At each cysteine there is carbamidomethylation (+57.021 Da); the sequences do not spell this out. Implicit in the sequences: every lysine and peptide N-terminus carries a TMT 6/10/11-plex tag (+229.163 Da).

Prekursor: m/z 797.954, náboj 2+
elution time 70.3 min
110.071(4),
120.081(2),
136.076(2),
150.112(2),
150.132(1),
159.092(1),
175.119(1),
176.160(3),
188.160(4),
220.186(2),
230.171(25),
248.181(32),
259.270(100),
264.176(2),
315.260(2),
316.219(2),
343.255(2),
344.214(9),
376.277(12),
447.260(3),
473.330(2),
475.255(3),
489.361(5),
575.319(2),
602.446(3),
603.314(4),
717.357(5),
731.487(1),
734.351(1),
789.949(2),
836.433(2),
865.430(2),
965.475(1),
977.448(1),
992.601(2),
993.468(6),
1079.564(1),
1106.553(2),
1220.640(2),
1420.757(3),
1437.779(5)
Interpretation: NMQNFELLK
Chance of being right: 0.99
Modifications: only the fixed ones; Theoretical neutral mass: 1593.8954 Da; From protein: Protein AroA(G) (aroA, P39912); Taxon: Bacillus subtilis
Peak identities: y1 at 376.28, y2 at 489.36, y3 at 602.45, y4 at 731.49, y6 at 992.60, b1 at 344.21, b2 at 475.26, b3 at 603.31, b4 at 717.36, b6 at 993.47, b7 at 1106.55, a1 at 316.22, a2 at 447.26, a3 at 575.32, a6 at 965.48, immonium F at 120.08, whole tag at 230.17

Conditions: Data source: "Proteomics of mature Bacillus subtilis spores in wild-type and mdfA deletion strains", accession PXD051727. The biological source of the sample is Bacillus subtilis PY79. Experimental condition: strain: PY79; material: mature spores; extract: high pH reversed-phase peptide fraction; fraction: 6. Protein cleavage by trypsin. MS instrument: Orbitrap Fusion.